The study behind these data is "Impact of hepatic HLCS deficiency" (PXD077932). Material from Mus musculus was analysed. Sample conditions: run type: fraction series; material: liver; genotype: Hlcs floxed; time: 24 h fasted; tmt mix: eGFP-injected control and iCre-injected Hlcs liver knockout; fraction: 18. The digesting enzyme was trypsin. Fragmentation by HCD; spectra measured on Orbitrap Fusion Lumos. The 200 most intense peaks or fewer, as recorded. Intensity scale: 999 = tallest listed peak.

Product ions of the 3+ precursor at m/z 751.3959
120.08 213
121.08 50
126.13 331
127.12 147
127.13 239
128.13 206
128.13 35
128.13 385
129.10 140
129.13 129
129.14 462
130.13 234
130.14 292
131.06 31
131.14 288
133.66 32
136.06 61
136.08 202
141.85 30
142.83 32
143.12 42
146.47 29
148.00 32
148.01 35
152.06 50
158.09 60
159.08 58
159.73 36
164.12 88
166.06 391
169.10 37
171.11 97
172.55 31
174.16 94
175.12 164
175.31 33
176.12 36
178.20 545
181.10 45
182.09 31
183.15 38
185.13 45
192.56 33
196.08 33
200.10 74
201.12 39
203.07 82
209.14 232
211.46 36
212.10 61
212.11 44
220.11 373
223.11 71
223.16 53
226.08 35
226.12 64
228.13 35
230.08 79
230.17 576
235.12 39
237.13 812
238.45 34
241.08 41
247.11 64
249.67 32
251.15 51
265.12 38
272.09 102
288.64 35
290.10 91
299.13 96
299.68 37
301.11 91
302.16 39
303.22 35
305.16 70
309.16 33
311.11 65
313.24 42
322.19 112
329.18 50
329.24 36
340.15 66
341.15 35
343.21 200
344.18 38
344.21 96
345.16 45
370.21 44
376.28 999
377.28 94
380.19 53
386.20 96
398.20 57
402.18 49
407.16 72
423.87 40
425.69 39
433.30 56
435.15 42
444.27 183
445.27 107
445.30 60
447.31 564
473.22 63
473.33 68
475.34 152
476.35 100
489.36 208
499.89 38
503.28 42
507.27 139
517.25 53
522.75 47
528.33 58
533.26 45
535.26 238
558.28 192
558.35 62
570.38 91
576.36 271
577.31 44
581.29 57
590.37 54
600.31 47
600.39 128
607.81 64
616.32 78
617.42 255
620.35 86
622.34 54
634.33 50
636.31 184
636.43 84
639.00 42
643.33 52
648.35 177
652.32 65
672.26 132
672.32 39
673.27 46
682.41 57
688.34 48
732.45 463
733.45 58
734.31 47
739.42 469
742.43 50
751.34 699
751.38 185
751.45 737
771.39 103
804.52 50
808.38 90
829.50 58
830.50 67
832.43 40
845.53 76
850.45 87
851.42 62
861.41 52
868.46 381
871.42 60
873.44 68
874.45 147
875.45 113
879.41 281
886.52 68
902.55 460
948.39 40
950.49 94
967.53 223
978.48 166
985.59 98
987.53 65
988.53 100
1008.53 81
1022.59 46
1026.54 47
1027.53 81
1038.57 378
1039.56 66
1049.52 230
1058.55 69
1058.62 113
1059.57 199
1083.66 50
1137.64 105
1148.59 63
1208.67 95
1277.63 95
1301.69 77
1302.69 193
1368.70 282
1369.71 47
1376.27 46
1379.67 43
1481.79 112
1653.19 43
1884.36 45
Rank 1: VHPNSVHIC(+57.02)AVAVEYEAK(+229.16)
Confidence: confident
Next best: nothing close
Chemical formula: C97[13C]4H159N26[15N]O29S
Precursor mass error: +1.6 ppm
Matched intensity: 42%
Organism: Mus musculus
Fragment matches: reporter ion = 126.13, reporter ion = 127.12, reporter ion = 127.13, reporter ion = 128.13, reporter ion = 128.13, reporter ion = 128.13, reporter ion = 129.13, reporter ion = 129.14, reporter ion = 130.13, reporter ion = 130.14, reporter ion = 131.14, immonium Y = 136.08, a2 = 209.14, tag ion = 230.17, b2 = 237.13, PNS internal = 299.13, b6-NH3^2 = 309.16, IC(+57.02)A internal = 345.16, y1 = 376.28, y1+i = 377.28, b7^2 = 386.20, PNSV internal = 398.20, C(+57.02)AVA internal = 402.18, y2 = 447.31, a5 = 507.27, b5-H2O = 517.25, b9^2 = 522.75, b5 = 535.26, b10^2 = 558.28, y3-H2O = 558.35, y3 = 576.36, b11^2 = 607.81, b6-H2O = 616.32, b6 = 634.33, b12^2 = 643.33, PNSVHI internal = 648.35, y4 = 739.42, b7 = 771.39, y5-H2O = 850.45, y5 = 868.46, y6 = 967.53, y16^2 = 1008.53, y7 = 1038.57, y7+i = 1039.56, y8 = 1137.64, y9 = 1208.67, y10 = 1368.70, y10+i = 1369.71, y11 = 1481.79